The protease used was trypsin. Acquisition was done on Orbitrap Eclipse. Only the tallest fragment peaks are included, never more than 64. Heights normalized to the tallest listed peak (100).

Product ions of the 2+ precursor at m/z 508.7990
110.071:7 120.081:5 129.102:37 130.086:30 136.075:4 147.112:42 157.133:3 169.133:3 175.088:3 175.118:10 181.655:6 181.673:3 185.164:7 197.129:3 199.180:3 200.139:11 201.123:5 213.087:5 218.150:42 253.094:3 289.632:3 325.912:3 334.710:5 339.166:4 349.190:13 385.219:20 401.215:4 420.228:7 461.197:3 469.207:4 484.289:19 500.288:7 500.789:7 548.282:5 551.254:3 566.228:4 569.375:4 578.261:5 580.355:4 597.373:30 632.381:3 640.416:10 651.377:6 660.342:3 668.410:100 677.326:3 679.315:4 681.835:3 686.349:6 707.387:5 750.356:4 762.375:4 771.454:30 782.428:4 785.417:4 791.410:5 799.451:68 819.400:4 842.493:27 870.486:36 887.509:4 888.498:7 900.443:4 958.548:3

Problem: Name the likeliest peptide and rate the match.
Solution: RLDVLAMAK
Probability: 0.99

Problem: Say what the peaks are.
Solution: {"668.410": "b(6)", "799.451": "b(7)", "218.150": "y(2)", "147.112": "y(1)", "129.102": "y(1)-H2O", "870.486": "b(8)", "130.086": "y(1)-NH3", "771.454": "a(7)", "597.373": "b(5)", "842.493": "a(8)", "385.219": "b(3)", "484.289": "b(4)", "349.190": "y(3)", "200.139": "y(2)-H2O", "640.416": "a(6)", "420.228": "y(4)", "500.789": "parent-NH3++ isotope", "500.288": "parent-NH3++", "651.377": "b(6)-NH3", "201.123": "y(2)-NH3", "334.710": "b(6)++", "569.375": "a(5)", "782.428": "b(7)-NH3", "632.381": "y(6)"}

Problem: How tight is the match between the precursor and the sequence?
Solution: Theory gives m/z 508.7997; the error is then -1.4 ppm.

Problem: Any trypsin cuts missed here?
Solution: 1, located after R1.

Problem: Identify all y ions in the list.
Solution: y1, y2, y3, y4 and y6.